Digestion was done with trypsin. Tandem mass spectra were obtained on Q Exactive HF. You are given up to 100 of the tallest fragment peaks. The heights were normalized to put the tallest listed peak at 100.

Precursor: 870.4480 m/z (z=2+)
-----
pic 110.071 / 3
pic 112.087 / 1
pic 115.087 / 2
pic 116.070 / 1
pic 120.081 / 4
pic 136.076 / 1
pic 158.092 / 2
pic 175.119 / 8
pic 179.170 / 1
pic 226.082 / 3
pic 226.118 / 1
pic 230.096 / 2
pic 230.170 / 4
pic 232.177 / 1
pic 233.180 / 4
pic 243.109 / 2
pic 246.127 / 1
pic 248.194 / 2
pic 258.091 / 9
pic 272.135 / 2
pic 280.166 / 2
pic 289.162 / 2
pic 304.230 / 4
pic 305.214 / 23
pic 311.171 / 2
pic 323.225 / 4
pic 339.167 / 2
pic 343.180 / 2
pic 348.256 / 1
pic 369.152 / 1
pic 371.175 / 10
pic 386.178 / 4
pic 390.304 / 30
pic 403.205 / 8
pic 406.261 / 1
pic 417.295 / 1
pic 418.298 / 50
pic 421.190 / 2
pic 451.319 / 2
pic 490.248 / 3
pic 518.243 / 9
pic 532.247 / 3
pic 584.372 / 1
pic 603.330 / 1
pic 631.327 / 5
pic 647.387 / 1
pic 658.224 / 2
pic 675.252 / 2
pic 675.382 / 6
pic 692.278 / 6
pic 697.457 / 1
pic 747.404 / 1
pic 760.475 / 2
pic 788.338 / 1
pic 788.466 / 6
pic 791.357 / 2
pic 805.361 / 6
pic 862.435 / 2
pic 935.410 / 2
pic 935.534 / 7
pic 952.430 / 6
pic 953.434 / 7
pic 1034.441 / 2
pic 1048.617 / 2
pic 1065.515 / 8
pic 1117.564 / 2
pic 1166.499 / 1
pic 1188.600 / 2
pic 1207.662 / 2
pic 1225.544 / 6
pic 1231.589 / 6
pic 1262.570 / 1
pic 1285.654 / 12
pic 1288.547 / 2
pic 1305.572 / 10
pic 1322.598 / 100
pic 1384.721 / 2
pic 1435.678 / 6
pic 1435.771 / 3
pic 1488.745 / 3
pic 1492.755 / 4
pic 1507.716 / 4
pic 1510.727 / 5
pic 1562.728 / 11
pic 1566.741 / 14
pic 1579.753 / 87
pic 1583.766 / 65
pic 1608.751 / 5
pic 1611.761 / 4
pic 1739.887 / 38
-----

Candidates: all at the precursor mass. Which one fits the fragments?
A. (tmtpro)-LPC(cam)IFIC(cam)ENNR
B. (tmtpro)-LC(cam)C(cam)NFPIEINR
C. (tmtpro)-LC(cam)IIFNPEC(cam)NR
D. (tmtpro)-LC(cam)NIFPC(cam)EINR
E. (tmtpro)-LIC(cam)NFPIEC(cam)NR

The answer is A, (tmtpro)-LPC(cam)IFIC(cam)ENNR.

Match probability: 99%
Labelled peaks: {"1322.598": "y10", "418.298": "b1", "1739.887": "precursor", "390.304": "a1", "305.214": "tag ion", "1305.572": "y10-NH3", "371.175": "internal-PC(cam)I", "518.243": "internal-PC(cam)IF", "258.091": "internal-PC(cam)", "403.205": "y3", "175.119": "y1", "1065.515": "y8", "935.534": "b5", "953.434": "y7 M+1", "1225.544": "y9", "675.382": "b3", "788.466": "b4", "952.430": "y7", "805.361": "y6", "692.278": "y5", "631.327": "internal-PC(cam)IFI", "120.081": "immonium F", "386.178": "y3-NH3", "532.247": "y4", "272.135": "y2-NH3", "675.252": "y5-NH3", "1048.617": "b6", "230.096": "internal-PC(cam)-CO", "158.092": "y1-NH3", "791.357": "internal-PC(cam)IFIC(cam)", "421.190": "internal-C(cam)IF", "935.410": "y7-NH3", "760.475": "a4", "289.162": "y2", "112.087": "immonium R-NH3", "788.338": "y6-NH3", "647.387": "a3"}